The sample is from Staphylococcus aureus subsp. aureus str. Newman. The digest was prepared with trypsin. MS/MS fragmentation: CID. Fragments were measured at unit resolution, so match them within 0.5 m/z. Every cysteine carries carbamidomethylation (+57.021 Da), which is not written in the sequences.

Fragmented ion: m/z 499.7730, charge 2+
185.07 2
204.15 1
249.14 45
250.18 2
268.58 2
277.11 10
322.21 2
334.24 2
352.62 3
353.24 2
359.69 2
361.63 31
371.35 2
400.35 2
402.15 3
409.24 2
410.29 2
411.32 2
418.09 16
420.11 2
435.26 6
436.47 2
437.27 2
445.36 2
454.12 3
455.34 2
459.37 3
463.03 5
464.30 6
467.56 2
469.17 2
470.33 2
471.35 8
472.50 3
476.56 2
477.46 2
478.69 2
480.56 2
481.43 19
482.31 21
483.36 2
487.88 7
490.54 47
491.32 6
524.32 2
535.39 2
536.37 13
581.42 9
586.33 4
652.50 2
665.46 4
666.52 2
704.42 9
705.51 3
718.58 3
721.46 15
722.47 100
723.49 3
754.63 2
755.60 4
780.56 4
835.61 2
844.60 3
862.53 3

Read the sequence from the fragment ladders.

At charge 2+, a precursor m/z of 499.7730 gives a neutral mass of 997.531 Da.

Reading from the C-terminal end, the y series starts at water plus a proton (19.018):
y? 435.26: +416.24 = a gap (residues unknown)
y? 536.37: +101.11 = T
y? 665.46: +129.09 = E
y? 722.47: +57.01 = G
y? 835.61: +113.14 = L/I
Last y -> MH+ (whole peptide): 162.93 = Y

b ladder (N-terminus first), start = proton (1.007):
b2 277.11: +276.10 = maybe E + F, or E + M(+15.99), or L/I + Y; order not shown
b3 334.24: +57.13 = G
b? 844.60: +510.36 = a gap (residues unknown)
From the final b ion to the whole peptide (MH+ minus water): 135.93 = a gap (residues unknown)

Between the cleavages of b 844.60 and y 435.26, by the precursor mass: 280.31 = a gap (residues unknown)

From these steps alone: YLGET<280.31><135.93>. I and L are not distinguished.

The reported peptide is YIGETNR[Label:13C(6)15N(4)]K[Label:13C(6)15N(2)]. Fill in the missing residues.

NR[Label:13C(6)15N(4)] accounts for the 280.31 gap (calc. 280.152).
K[Label:13C(6)15N(2)] accounts for the 135.93 gap (calc. 136.109).
Calculated mass 997.531 Da; observed 997.531 Da.

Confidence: very strong, 99%
Ions assigned:
ion	m/z
a(2)	249.14
b(2)	277.11
b(3)	334.24
y(6)²⁺	361.63
y(7)²⁺ or y(3)-NH3	418.09
y(3)	435.26
precursor-H2O²⁺	490.54
y(4)	536.37
y(5)	665.46
y(5)+i	666.52
y(6)-H2O	704.42
y(6)	722.47
y(6)+i	723.49
y(7)	835.61
b(7)	844.60